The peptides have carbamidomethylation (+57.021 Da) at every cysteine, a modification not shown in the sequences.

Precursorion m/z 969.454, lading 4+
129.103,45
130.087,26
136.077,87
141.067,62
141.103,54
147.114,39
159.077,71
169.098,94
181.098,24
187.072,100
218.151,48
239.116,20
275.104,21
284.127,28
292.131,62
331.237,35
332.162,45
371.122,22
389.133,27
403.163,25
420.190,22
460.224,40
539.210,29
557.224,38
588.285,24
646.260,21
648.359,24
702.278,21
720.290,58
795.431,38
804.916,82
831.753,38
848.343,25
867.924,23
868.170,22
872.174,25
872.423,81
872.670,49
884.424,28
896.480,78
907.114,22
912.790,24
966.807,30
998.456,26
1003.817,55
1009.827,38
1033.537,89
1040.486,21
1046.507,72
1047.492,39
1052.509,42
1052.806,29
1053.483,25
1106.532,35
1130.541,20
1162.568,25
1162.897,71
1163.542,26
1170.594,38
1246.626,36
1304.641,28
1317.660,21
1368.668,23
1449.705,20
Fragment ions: 147.114 y1 +K | 218.151 y2 +A | 331.237 y3 +I | 648.359 y6 +STE | 795.431 y7 +F | 896.480 y8 +T | 1033.537 y9 +H | 1170.594 y10 +H | 1317.660 y11 +F | 804.916 y13^2 +YK | 1246.626 y21^2 | 1449.705 y24^2 +YQD | 966.807 y24^3 | 1106.532 y27^3 +YQQ | 1162.568 y29^3 +PA | 187.072 b2 +GE | 389.133 b4 +SD | 557.224 b6 +PA | 720.290 b7 +Y | 848.343 b8 +Q | 129.103 y1-18 | 130.087 y1-17 | 371.122 b4-18 | 539.210 b6-18 | 702.278 b7-18 | 159.077 a2 | 141.103 int. PA-28 | 169.098 int. PA | 239.116 int. HT | 284.127 int. DPA | 292.131 int. YQ | 332.162 int. PAY | 420.190 int. YQQ | 460.224 int. PAYQ | 588.285 int. PAYQQ | 136.077 imm(Y) | 1162.897 y29^3 isotope
Top candidate: GESDPAYQQYQDAANNLREDYKFHHTFSTEIAK as its M+1 isotope (90%)
Mods: none
Elemental formula: C170H245N47O58
Share of listed intensity explained: 65%
Bond coverage: 17 of 32
Organism: Homo sapiens

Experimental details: Species: Homo sapiens. Proteins were digested with trypsin. Fragmentation method: HCD.